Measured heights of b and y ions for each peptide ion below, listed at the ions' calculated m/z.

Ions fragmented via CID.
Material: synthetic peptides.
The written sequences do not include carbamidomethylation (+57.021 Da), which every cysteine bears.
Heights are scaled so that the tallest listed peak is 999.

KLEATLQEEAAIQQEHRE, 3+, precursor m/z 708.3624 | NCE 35
[221.114, 5] (y3++)
[221.637, 5] (b4++)
[242.186, 28] (b2)
[272.160, 4] (b5++)
[285.635, 5] (y4++)
[304.162, 62] (y2)
[349.664, 4] (y5++)
[371.229, 45] (b3)
[392.732, 3] (b7++)
[413.694, 17] (y6++)
[441.220, 152] (y3)
[442.266, 60] (b4)
[457.253, 17] (b8++)
[470.236, 57] (y7++)
[505.754, 58] (y8++)
[521.774, 47] (b9++)
[541.273, 68] (y9++)
[543.314, 50] (b5)
[557.293, 72] (b10++)
[570.263, 139] (y4)
[592.812, 42] (b11++)
[605.794, 46] (y10++)
[656.398, 64] (b6)
[670.315, 69] (y11++)
[698.322, 179] (y5)
[713.383, 2] (b13++)
[734.345, 49] (y12++)
[777.412, 20] (b14++)
[784.456, 53] (b7)
[790.887, 138] (y13++)
[826.380, 283] (y6)
[841.411, 246] (y14++)
[841.933, 246] (b15++)
[876.929, 374] (y15++)
[910.463, 103] (b16++)
[913.499, 37] (b8)
[939.464, 142] (y7)
[941.451, 902] (y16++)
[988.513, 73] (b17++)
[997.993, 999] (y17++)
[1010.501, 83] (y8)
[1042.542, 48] (b9)
[1081.538, 52] (y9)
[1113.579, 31] (b10)
[1184.616, 138] (b11)
[1210.581, 20] (y10)
[1297.700, 43] (b12)
[1339.624, 20] (y11)
[1425.758, 9] (b13)
[1467.682, 8] (y12)
[1553.817, 1] (b14)
[1580.766, 2] (y13)
[1682.859, 4] (b15)

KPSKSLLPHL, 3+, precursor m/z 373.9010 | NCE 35
[132.102, 73] (y1)
[157.097, 2] (b3++)
[226.155, 26] (b2)
[240.152, 16] (y4++)
[264.661, 8] (b5++)
[269.161, 80] (y2)
[313.187, 52] (b3)
[321.203, 81] (b6++)
[340.211, 63] (y6++)
[366.214, 266] (y3)
[377.745, 2] (b7++)
[404.258, 26] (y7++)
[426.271, 25] (b8++)
[441.282, 155] (b4)
[447.774, 31] (y8++)
[479.298, 201] (y4)
[494.801, 479] (b9++)
[496.300, 999] (y9++)
[528.314, 6] (b5)
[592.382, 50] (y5)
[641.398, 4] (b6)
[679.414, 50] (y6)
[754.482, 5] (b7)
[807.509, 10] (y7)
[851.535, 1] (b8)
[894.541, 3] (y8)

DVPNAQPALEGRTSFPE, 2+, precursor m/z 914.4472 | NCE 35
[312.155, 1] (b3)
[392.182, 23] (y3)
[426.198, 6] (b4)
[461.717, 1] (y8++)
[479.214, 4] (y4)
[497.235, 26] (b5)
[518.259, 3] (y9++)
[580.261, 9] (y5)
[602.304, 5] (y11++)
[625.294, 58] (b6)
[718.860, 6] (b14++)
[722.347, 6] (b7)
[736.362, 15] (y6)
[792.394, 115] (b15++)
[793.384, 85] (y7)
[807.400, 999] (y15++)
[840.921, 81] (b16++)
[856.934, 87] (y16++)
[906.468, 11] (b9)
[922.427, 39] (y8)
[1035.510, 61] (y9)
[1092.532, 14] (b11)
[1106.548, 7] (y10)
[1203.600, 365] (y11)
[1248.633, 20] (b12)
[1331.659, 39] (y12)
[1349.681, 14] (b13)
[1402.696, 11] (y13)
[1436.713, 37] (b14)
[1516.739, 1] (y14)
[1583.781, 232] (b15)
[1613.792, 5] (y15)

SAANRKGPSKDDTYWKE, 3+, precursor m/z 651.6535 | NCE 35
[230.114, 3] (b3)
[276.155, 36] (y2)
[313.153, 3] (y4++)
[343.191, 2] (b7++)
[344.156, 4] (b4)
[391.717, 1] (b8++)
[421.190, 1] (y6++)
[435.233, 3] (b9++)
[462.235, 22] (y3)
[499.281, 41] (b10++)
[500.258, 30] (b5)
[556.794, 49] (b11++)
[586.267, 13] (y9++)
[614.307, 79] (b12++)
[625.298, 13] (y4)
[628.353, 48] (b6)
[634.793, 19] (y10++)
[663.304, 13] (y11++)
[664.831, 16] (b13++)
[685.374, 17] (b7)
[726.346, 45] (y5)
[727.352, 21] (y12++)
[746.363, 144] (b14++)
[782.427, 6] (b8)
[805.402, 4] (y13++)
[839.403, 999] (b15++)
[841.373, 37] (y6)
[862.424, 41] (y14++)
[869.459, 18] (b9)
[897.942, 49] (y15++)
[903.450, 87] (b16++)
[933.461, 8] (y16++)
[956.400, 24] (y7)
[997.554, 8] (b10)
[1084.495, 6] (y8)
[1112.581, 3] (b11)
[1171.527, 2] (y9)
[1227.608, 2] (b12)
[1268.579, 3] (y10)
[1325.601, 2] (y11)
[1328.655, 1] (b13)
[1491.719, 1] (b14)

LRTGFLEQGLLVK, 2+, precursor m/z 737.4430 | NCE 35
[246.181, 185] (y2)
[270.192, 84] (b2)
[329.218, 10] (y6++)
[359.265, 185] (y3)
[371.240, 18] (b3)
[393.740, 11] (y7++)
[409.232, 25] (b7++)
[428.262, 36] (b4)
[450.282, 13] (y8++)
[472.349, 46] (y4)
[473.261, 24] (b8++)
[501.772, 185] (b9++)
[529.371, 191] (y5)
[552.327, 19] (y10++)
[558.314, 242] (b10++)
[575.330, 82] (b5)
[602.850, 64] (y11++)
[614.856, 152] (b11++)
[657.429, 266] (y6)
[688.414, 170] (b6)
[786.472, 105] (y7)
[817.457, 559] (b7)
[899.556, 112] (y8)
[945.515, 151] (b8)
[1002.537, 252] (b9)
[1046.625, 26] (y9)
[1103.646, 67] (y10)
[1115.621, 730] (b10)
[1204.694, 172] (y11)
[1228.705, 999] (b11)
[1327.773, 654] (b12)

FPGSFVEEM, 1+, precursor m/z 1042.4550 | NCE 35
[302.150, 21] (b3)
[389.182, 114] (b4)
[408.144, 10] (y3)
[507.212, 13] (y4)
[536.250, 191] (b5)
[635.319, 439] (b6)
[654.280, 37] (y5)
[741.312, 21] (y6)
[764.361, 630] (b7)
[798.334, 36] (y7)
[893.404, 999] (b8)
[895.387, 420] (y8)

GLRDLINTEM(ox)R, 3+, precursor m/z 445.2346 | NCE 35
[171.113, 18] (b2)
[175.119, 24] (y1)
[226.102, 22] (y3++)
[276.626, 163] (y4++)
[278.166, 70] (b5++)
[322.154, 233] (y2)
[327.214, 23] (b3)
[333.647, 815] (y5++)
[334.708, 915] (b6++)
[390.189, 60] (y6++)
[391.730, 357] (b7++)
[442.241, 2] (b4)
[442.253, 2] (b8++)
[451.197, 183] (y3)
[506.775, 66] (b9++)
[552.245, 478] (y4)
[555.325, 275] (b5)
[580.292, 24] (b10++)
[582.296, 71] (y9++)
[666.288, 999] (y5)
[668.409, 809] (b6)
[779.372, 5] (y6)
[782.452, 66] (b7)

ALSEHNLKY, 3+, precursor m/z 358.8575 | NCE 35
[182.081, 8] (y1)
[185.128, 90] (b2)
[269.635, 3] (b5++)
[272.160, 3] (b3)
[310.176, 2] (y2)
[337.685, 10] (y5++)
[383.198, 1] (b7++)
[401.203, 1] (b4)
[402.206, 6] (y6++)
[423.260, 2] (y3)
[445.722, 999] (y7++)
[502.264, 48] (y8++)
[537.303, 3] (y4)
[538.262, 2] (b5)
[652.305, 1] (b6)
[674.362, 2] (y5)
[765.389, 1] (b7)

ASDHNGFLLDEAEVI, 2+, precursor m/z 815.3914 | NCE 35
[231.170, 8] (y2)
[360.213, 12] (y3)
[365.151, 3] (b7++)
[411.162, 22] (b4)
[431.250, 15] (y4)
[478.235, 7] (b9++)
[525.205, 13] (b5)
[560.293, 37] (y5)
[582.227, 22] (b6)
[600.270, 35] (b11++)
[635.789, 104] (b12++)
[675.320, 62] (y6)
[700.310, 391] (b13++)
[729.295, 72] (b7)
[736.357, 83] (y13++)
[749.844, 999] (b14++)
[788.404, 102] (y7)
[842.379, 92] (b8)
[901.488, 28] (y8)
[955.463, 210] (b9)
[1048.556, 7] (y9)
[1070.490, 86] (b10)
[1105.578, 5] (y10)
[1199.533, 76] (b11)
[1219.620, 11] (y11)
[1270.570, 101] (b12)
[1356.679, 2] (y12)
[1399.612, 176] (b13)
[1498.681, 7] (b14)

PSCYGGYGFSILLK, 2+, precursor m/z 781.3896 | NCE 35
[260.197, 43] (y2)
[345.123, 97] (b3)
[373.281, 101] (y3)
[389.247, 38] (y7++)
[486.365, 51] (y4)
[499.289, 4] (y9++)
[508.186, 109] (b4)
[565.208, 28] (b5)
[573.397, 165] (y5)
[609.332, 9] (y11++)
[622.229, 28] (b6)
[689.347, 183] (y12++)
[720.465, 91] (y6)
[732.863, 46] (y13++)
[777.487, 1] (y7)
[785.292, 14] (b7)
[842.314, 23] (b8)
[940.550, 196] (y8)
[989.382, 55] (b9)
[997.572, 359] (y9)
[1054.593, 999] (y10)
[1076.414, 38] (b10)
[1189.498, 105] (b11)
[1217.656, 473] (y11)
[1302.582, 114] (b12)
[1377.687, 188] (y12)
[1415.666, 88] (b13)
[1464.719, 103] (y13)

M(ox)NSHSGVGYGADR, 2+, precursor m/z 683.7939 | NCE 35
[262.086, 80] (b2)
[290.146, 75] (y2)
[349.118, 75] (b3)
[361.183, 68] (y3)
[365.153, 11] (b7++)
[369.182, 8] (y7++)
[418.204, 280] (y4)
[441.209, 28] (y9++)
[475.195, 34] (b9++)
[486.177, 209] (b4)
[503.706, 111] (b10++)
[509.739, 119] (y10++)
[539.225, 116] (b11++)
[553.255, 213] (y11++)
[573.209, 171] (b5)
[581.268, 158] (y5)
[596.738, 21] (b12++)
[610.276, 139] (y12++)
[630.230, 444] (b6)
[638.289, 999] (y6)
[729.298, 401] (b7)
[737.358, 117] (y7)
[786.320, 76] (b8)
[794.379, 671] (y8)
[881.411, 712] (y9)
[949.383, 227] (b9)
[1006.405, 239] (b10)
[1018.470, 380] (y10)
[1077.442, 372] (b11)
[1105.502, 142] (y11)
[1192.469, 276] (b12)
[1219.545, 47] (y12)

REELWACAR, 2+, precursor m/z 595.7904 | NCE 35
[175.119, 104] (y1)
[239.116, 6] (y4++)
[246.156, 61] (y2)
[264.642, 1] (b4++)
[286.151, 172] (b2)
[332.155, 5] (y5++)
[357.682, 38] (b5++)
[393.201, 48] (b6++)
[406.187, 92] (y3)
[415.194, 555] (b3)
[453.219, 4] (y7++)
[473.216, 26] (b7++)
[477.224, 193] (y4)
[508.735, 5] (b8++)
[517.740, 6] (y8++)
[528.278, 263] (b4)
[663.303, 347] (y5)
[714.357, 469] (b5)
[776.387, 999] (y6)
[785.394, 637] (b6)
[905.430, 487] (y7)
[945.425, 363] (b7)
[1016.462, 489] (b8)
[1034.472, 742] (y8)